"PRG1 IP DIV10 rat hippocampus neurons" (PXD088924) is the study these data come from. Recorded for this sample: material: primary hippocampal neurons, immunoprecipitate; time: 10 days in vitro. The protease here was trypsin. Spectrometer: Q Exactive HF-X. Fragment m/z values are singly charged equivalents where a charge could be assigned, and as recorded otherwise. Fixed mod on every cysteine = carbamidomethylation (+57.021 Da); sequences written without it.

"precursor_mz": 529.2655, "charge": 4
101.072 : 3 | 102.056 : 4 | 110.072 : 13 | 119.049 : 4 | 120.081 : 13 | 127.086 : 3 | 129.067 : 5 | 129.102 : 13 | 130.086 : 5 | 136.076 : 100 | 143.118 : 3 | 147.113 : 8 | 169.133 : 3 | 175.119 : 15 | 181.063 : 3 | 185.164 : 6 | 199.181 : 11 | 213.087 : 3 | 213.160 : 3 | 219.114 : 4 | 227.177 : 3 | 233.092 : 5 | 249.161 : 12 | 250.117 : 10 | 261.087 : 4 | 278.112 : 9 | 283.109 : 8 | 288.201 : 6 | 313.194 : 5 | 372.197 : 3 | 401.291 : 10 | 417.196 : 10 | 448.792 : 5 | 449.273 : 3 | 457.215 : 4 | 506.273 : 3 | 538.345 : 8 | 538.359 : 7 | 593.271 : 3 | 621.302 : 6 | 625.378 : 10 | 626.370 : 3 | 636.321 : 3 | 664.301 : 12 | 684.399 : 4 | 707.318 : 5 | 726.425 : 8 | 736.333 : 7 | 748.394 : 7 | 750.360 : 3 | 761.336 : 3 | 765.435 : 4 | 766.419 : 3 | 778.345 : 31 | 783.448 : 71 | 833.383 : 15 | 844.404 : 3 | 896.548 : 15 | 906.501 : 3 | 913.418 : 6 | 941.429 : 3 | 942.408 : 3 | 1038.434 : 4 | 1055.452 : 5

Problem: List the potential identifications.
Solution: AGSRYENYNYLGTSHLLR
P(correct): 0.99
Other candidates: none close

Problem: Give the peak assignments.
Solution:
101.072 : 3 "a2" | 102.056 : 4 "immonium E" | 110.072 : 13 "immonium H" | 119.049 : 4 "?" | 120.081 : 13 "?" | 127.086 : 3 "?" | 129.067 : 5 "b2" | 129.102 : 13 "?" | 130.086 : 5 "?" | 136.076 : 100 "immonium Y" | 143.118 : 3 "?" | 147.113 : 8 "?" | 169.133 : 3 "?" | 175.119 : 15 "y1" | 181.063 : 3 "?" | 185.164 : 6 "?" | 199.181 : 11 "int LL-CO" | 213.087 : 3 "?" | 213.160 : 3 "?" | 219.114 : 4 "?" | 227.177 : 3 "int LL" | 233.092 : 5 "?" | 249.161 : 12 "?" | 250.117 : 10 "int NY-CO" | 261.087 : 4 "?" | 278.112 : 9 "int NY" | 283.109 : 8 "?" | 288.201 : 6 "y2" | 313.194 : 5 "y5 2+" | 372.197 : 3 "b4" | 401.291 : 10 "y3" | 417.196 : 10 "?" | 448.792 : 5 "?" | 449.273 : 3 "?" | 457.215 : 4 "?" | 506.273 : 3 "?" | 538.345 : 8 "y4" | 538.359 : 7 "?" | 593.271 : 3 "?" | 621.302 : 6 "?" | 625.378 : 10 "y5" | 626.370 : 3 "?" | 636.321 : 3 "?" | 664.301 : 12 "b6" | 684.399 : 4 "?" | 707.318 : 5 "?" | 726.425 : 8 "y6" | 736.333 : 7 "b13-H2O 2+" | 748.394 : 7 "?" | 750.360 : 3 "?" | 761.336 : 3 "b7-NH3" | 765.435 : 4 "y7-H2O" | 766.419 : 3 "y7-NH3" | 778.345 : 31 "b7" | 783.448 : 71 "y7" | 833.383 : 15 "?" | 844.404 : 3 "?" | 896.548 : 15 "y8" | 906.501 : 3 "?" | 913.418 : 6 "a8" | 941.429 : 3 "b8" | 942.408 : 3 "?" | 1038.434 : 4 "b9-NH3" | 1055.452 : 5 "b9"

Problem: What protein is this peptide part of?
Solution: Cytochrome b-c1 complex subunit 2, mitochondrial (Uqcrc2, P32551), residues 66 to 83.

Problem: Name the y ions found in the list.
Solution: y1, y2, y3, y4, y5, y6, y7 and y8.

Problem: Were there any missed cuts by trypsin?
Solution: Uncut after R4; total 1.